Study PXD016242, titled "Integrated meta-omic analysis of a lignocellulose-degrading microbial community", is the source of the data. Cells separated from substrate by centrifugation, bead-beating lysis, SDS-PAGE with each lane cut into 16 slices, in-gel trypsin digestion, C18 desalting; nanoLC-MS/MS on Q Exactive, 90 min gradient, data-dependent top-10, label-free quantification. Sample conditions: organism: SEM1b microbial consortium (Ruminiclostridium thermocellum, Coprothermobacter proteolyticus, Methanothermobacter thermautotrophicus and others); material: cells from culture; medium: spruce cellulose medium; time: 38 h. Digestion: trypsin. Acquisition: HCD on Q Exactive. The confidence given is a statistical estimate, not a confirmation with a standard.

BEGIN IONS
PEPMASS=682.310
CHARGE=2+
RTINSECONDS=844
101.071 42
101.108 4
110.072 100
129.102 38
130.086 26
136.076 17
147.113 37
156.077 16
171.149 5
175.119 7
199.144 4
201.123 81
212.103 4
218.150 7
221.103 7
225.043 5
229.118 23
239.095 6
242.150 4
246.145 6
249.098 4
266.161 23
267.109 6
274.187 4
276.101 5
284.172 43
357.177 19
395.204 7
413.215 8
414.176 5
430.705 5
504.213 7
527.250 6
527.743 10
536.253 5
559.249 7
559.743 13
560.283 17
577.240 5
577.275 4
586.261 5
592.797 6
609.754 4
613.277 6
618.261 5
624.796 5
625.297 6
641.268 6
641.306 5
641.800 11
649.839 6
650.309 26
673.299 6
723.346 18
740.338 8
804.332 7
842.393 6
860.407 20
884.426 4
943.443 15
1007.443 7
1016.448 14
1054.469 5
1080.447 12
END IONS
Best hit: DLQM(ox)HYFEHK (prob. 99%)
Modifications: oxidation on M4; Formula: C61H86N16O18S; Explained intensity: 84%; Backbone bonds with an ion: 9 of 9; Source protein: Pyruvate flavodoxin/ferredoxin oxidoreductase domain protein (Cthe_2392, A3DI15); Species: Acetivibrio thermocellus; Specificity: one end was not made by the enzyme; Order not fixed by the main ion series: none
Labelled peaks: 110.072 [imm H]; 201.123 [a2]; 284.172 [y2]; 101.071 [imm Q]; 129.102 [y1-H2O]; 147.113 [y1]; 650.309 [precursor-CH4SO++]; 130.086 [y1-NH3]; 266.161 [y2-H2O]; 229.118 [b2]; 860.407 [y6]; 357.177 [b3]; 723.346 [y5]; 560.283 [y4]; 136.076 [imm Y]; 943.443 [y7-CH4SO]; 1016.448 [b8-CH4SO]; 559.743 [y8-NH3++]; 1080.447 [b8]; 413.215 [y3]; 740.338 [b6-CH4SO]; 559.249 [y8-H2O++]; 504.213 [b4]; 804.332 [b6]; 1007.443 [y7]; 395.204 [y3-H2O]; 267.109 [int. EH]; 842.393 [y6-H2O]; 641.268 [b5]; 613.277 [a5]; 592.797 [y9-CH4SO++]; 673.299 [precursor-H2O++]; 625.297 [y9++ M+1]; 430.705 [y6++]; 577.240 [int. HYFE]; 414.176 [int. FEH]; 624.796 [y9++]; 276.101 [int. QM(ox)]; 242.150 [int. LQ]; 249.098 [int. EH-H2O]; 577.275 [b5-CH4SO]; 101.108 [imm K]